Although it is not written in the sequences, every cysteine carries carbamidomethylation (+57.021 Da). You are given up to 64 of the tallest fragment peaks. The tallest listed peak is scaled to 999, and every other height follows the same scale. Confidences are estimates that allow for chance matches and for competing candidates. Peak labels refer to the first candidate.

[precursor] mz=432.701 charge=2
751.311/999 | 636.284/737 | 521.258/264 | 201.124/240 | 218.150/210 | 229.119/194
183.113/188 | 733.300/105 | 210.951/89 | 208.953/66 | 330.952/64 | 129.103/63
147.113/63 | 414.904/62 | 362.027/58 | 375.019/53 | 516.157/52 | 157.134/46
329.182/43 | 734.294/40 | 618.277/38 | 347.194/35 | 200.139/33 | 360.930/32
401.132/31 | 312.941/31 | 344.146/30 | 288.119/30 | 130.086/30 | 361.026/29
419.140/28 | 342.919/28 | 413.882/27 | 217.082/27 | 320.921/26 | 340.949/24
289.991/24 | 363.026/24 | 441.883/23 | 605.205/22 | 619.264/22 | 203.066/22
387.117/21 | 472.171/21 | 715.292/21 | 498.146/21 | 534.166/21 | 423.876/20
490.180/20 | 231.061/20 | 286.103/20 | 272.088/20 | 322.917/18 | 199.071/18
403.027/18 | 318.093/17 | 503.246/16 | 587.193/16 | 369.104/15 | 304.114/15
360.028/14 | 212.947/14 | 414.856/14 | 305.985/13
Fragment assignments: 129.103 is y1-H2O, 130.086 is y1-NH3, 147.113 is y1, 199.071 is internal-SE-H2O, 200.139 is y2-H2O, 201.124 is a2, 203.066 is internal-DS, 217.082 is internal-SE, 218.150 is y2, 229.119 is b2, 231.061 is internal-DD, 286.103 is internal-SSE-H2O, 288.119 is internal-SEA, 304.114 is internal-SSE, 318.093 is internal-DDS, 329.182 is y3-H2O, 344.146 is b3, 347.194 is y3, 419.140 is internal-DSSE, 503.246 is y5-H2O, 521.258 is y5, 618.277 is y6-H2O, 619.264 is y6-NH3, 636.284 is y6, 733.300 is y7-H2O, 751.311 is y7
Sequence: LDDSSEAK
Match probability: 99%
PTMs: none | Calculated mass: 863.3872 Da | Intensity explained: 71% | Protein's organism: Homo sapiens

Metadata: Sample origin: Homo sapiens. Enzyme used for proteolysis: trypsin. MS2 fragmentation method: HCD.